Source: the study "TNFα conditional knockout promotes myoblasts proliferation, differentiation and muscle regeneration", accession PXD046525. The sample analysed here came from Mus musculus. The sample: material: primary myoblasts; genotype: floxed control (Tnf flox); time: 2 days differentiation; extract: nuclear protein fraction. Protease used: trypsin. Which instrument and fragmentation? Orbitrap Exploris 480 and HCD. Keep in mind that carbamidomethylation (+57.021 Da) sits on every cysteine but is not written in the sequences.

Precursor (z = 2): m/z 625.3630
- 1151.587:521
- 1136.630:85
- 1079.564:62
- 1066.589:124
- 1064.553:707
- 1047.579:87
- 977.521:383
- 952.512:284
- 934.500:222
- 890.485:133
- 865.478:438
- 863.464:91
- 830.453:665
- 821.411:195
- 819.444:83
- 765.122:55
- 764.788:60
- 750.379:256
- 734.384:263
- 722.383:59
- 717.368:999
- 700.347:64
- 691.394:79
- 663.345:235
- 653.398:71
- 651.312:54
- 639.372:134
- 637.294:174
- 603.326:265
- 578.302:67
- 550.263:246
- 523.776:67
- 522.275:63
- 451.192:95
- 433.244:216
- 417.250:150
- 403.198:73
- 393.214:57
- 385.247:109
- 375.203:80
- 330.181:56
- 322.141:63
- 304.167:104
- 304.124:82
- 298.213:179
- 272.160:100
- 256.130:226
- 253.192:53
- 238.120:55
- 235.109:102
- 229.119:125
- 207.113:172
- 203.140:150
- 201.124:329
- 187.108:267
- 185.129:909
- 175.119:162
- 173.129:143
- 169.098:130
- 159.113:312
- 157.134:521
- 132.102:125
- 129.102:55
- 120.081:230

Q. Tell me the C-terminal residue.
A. L/I (leucine or isoleucine).

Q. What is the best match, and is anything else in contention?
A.
1. LALSPDTHVLAL - secure, 99%

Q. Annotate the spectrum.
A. 132.102 -> y1; 157.134 -> a2; 185.129 -> b2; 203.140 -> y2; 272.160 -> int(ALS); 298.213 -> b3; 385.247 -> b4; 433.244 -> y8^2; 451.192 -> int(PDTH); 550.263 -> int(PDTHV); 653.398 -> y6; 663.345 -> int(PDTHVL); 865.478 -> y8; 934.500 -> b9; 952.512 -> y9; 1047.579 -> b10; 1136.630 -> y11

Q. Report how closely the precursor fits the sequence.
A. Compared with the calculated m/z (625.3612), the error amounts to +2.9 ppm.